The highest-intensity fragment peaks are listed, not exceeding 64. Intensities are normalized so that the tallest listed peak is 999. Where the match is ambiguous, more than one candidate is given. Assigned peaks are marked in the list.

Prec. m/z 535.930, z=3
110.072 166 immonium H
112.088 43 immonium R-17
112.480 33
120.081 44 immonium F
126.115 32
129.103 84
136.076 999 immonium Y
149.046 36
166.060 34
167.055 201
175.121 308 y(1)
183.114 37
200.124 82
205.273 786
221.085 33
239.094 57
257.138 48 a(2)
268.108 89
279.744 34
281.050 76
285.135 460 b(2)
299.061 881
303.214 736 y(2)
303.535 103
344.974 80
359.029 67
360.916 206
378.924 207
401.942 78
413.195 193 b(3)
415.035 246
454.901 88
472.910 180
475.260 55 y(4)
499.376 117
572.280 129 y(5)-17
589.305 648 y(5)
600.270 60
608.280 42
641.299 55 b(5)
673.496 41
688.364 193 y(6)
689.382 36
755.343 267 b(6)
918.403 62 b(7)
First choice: FHQVENYVNGDKR, 0.99
PTMs: none
Chemical formula: C70H104N22O22
Cleavages seen: 9 of 12
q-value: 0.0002
Species: Pyrococcus furiosus
Neutral mass: 1604.768 Da

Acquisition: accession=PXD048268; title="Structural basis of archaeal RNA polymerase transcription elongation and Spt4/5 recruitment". The origin of the sample is Pyrococcus furiosus. Sample details: strain: HisOnly; material: His-tag affinity eluate from cell lysate; genotype: plasmid expressing 6xHis-tag only; treatment: pulldown bait: His-tag only (control); time: 12 hours growth; medium: half-strength SME with yeast extract, peptone, pyruvate; setting: 95 °C, anaerobic. The proteins had been digested by trypsin. Spectra from Q Exactive HF.